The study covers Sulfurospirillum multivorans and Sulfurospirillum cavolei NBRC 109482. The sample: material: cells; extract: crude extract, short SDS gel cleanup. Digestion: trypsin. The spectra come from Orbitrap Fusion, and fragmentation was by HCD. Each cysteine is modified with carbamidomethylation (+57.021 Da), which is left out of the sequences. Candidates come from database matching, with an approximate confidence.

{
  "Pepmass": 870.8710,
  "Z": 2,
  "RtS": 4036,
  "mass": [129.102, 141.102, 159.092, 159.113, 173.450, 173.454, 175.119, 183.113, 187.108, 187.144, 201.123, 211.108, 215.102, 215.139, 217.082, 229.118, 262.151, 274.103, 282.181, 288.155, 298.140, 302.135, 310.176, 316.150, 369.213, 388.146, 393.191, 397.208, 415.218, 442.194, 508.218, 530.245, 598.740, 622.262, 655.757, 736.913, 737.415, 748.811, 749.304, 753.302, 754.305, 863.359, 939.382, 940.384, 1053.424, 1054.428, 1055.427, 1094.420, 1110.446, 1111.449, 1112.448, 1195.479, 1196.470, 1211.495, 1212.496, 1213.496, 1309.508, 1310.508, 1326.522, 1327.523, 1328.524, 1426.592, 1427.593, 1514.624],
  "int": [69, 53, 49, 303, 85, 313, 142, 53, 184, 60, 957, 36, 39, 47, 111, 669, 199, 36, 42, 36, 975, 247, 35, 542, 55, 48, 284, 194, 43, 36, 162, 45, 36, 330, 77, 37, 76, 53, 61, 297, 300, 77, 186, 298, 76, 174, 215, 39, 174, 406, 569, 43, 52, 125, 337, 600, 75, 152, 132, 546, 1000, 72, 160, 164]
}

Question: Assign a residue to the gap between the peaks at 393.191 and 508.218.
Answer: The difference is 115.027, which corresponds to aspartate (D), residue mass 115.027.

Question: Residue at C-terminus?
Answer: Arginine [R].

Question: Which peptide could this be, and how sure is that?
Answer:
  DLSVDTGNWMNDMSR: 0.99

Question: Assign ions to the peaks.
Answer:
* 159.092 = W immonium
* 159.113 = int SV-CO
* 175.119 = y1
* 187.108 = int SV
* 201.123 = a2
* 211.108 = b2-H2O
* 215.102 = int VD
* 217.082 = int DT
* 229.118 = b2
* 262.151 = y2
* 274.103 = int DTG
* 288.155 = a3
* 298.140 = b3-H2O
* 302.135 = int SVD
* 316.150 = b3
* 388.146 = int DTGN
* 393.191 = y3
* 397.208 = b4-H2O
* 415.218 = b4
* 508.218 = y4
* 530.245 = b5
* 622.262 = y5
* 753.302 = y6
* 939.382 = y7
* 1053.424 = y8
* 1110.446 = y9
* 1211.495 = y10
* 1326.522 = y11

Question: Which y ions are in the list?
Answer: y1, y2, y3, y4, y5, y6, y7, y8, y9, y10 and y11.

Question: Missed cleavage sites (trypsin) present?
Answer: No missed sites.